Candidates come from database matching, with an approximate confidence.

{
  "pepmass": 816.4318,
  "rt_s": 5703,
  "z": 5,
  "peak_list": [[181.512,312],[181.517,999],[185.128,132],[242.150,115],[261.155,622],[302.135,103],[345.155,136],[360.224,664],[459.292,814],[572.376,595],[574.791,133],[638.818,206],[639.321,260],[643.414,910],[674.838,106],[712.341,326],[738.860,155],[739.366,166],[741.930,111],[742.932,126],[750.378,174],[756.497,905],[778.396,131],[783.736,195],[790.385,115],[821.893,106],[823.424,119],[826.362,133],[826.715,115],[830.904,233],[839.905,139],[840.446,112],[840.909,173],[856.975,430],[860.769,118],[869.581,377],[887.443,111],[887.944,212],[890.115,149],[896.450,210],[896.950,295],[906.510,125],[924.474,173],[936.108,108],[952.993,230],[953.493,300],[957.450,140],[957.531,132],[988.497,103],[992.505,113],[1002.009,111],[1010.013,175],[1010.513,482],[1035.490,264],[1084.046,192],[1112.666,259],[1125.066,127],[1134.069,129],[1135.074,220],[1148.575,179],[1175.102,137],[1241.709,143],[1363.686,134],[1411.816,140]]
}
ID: LSNPHYPPEIQAETTLINFTVTEAGLEDQLLALVVNK
Confidence: near certain, 99%
Modified residues: none
Chemical formula: C184H293N45O59
Share of listed intensity explained: 67%
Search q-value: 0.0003
Residues the ladder does not order: L1-Y6, P7-E9, A12-E13, F19-T20, T22-E23, G25-L26, D28-Q29, N36-K37
Annotated peaks:
* 185.128 = int(LA)
* 242.150 = int(IQ)
* 261.155 = y2+
* 302.135 = int(AET)
* 360.224 = y3+
* 459.292 = y4+
* 572.376 = y5+
* 574.791 = b10++
* 638.818 = b11++
* 639.321 = b11++ M+1
* 643.414 = y6+
* 712.341 = b6+
* 738.860 = b13++
* 739.366 = b13++ M+1
* 741.930 = y14++
* 756.497 = y7+
* 830.904 = b15-H2O++
* 839.905 = b15++
* 856.975 = y16++
* 869.581 = y8+
* 887.443 = b16-H2O++
* 887.944 = b16-NH3++
* 896.450 = b16++
* 896.950 = b16++ M+1
* 906.510 = y17++
* 952.993 = b17++
* 953.493 = b17++ M+1
* 1010.013 = b18++
* 1035.490 = b9+
* 1112.666 = y10+
* 1125.066 = b20-H2O++
* 1134.069 = b20++
* 1148.575 = b10+
* 1175.102 = b21-NH3++
* 1241.709 = y11+
* 1411.816 = y13+

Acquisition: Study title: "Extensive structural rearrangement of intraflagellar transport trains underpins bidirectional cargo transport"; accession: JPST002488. Sample origin: Chlamydomonas reinhardtii. Deciliated cilia cross-linked in situ with 1 mM DSSO, acetone precipitated, reduced, alkylated, digested with trypsin/LysC, C18 desalted, fractionated by Superdex 30 size exclusion chromatography; Orbitrap Eclipse LC-MS with FAIMS at several compensation voltages. The sample: strain: CC-4422 (dhc1b-3, mt+); genotype: dhc1b-3 temperature-sensitive dynein-2 heavy chain mutant; material: cilia; treatment: 34 °C for 10 hours, in situ DSSO cross-linking; medium: Tris-acetate-phosphate (TAP); extract: DSSO cross-linked peptides, size exclusion chromatography fraction; fraction: SEC B2. Digestion enzyme: trypsin. Mass spectrometer: Orbitrap Eclipse.